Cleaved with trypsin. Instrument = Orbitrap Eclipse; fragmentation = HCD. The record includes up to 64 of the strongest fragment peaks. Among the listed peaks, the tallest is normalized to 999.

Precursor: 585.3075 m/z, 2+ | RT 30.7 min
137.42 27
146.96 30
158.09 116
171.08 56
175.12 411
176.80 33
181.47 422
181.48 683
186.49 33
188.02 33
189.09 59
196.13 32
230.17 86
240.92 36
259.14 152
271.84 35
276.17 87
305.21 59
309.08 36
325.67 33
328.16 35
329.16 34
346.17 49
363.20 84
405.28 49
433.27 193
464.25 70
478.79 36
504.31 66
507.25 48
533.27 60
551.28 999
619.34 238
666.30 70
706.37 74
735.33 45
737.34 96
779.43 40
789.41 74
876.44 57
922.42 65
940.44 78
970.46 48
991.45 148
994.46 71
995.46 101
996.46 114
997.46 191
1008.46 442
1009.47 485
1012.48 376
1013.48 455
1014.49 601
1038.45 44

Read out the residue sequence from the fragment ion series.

The uncharged mass of the precursor at m/z 585.3075 (2+) is 1168.600 Da.

y series, C-terminal end first, starting from the mass of water plus a proton (19.018):
y1 175.12: +156.10 = R
y2 276.17: +101.05 = T
y3 363.20: +87.03 = S
y4 464.25: +101.05 = T
y5 551.28: +87.03 = S
y6 666.30: +115.02 = D
y7 737.34: +71.04 = A
Last y -> MH+ (whole peptide): 432.27 = Q with the terminal +304.21

From a start of one proton (1.007), the b ions read from the N-terminal end:
b1 433.27: +432.26 = Q with the terminal +304.21
b2 504.31: +71.04 = A
b3 619.34: +115.03 = D
b4 706.37: +87.03 = S

Matched to (tmtpro)-QADSTSTR, 1168.601 Da calc.

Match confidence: 99%
Assigned peaks: [(158.09, "y1-NH3"), (175.12, "y1"), (259.14, "y2-NH3"), (276.17, "y2"), (305.21, "intact tag"), (346.17, "y3-NH3"), (363.20, "y3"), (405.28, "a1"), (433.27, "b1"), (464.25, "y4"), (504.31, "b2"), (533.27, "y5-H2O"), (551.28, "y5"), (619.34, "b3"), (666.30, "y6"), (706.37, "b4"), (737.34, "y7"), (789.41, "b5-H2O"), (876.44, "b6-H2O")]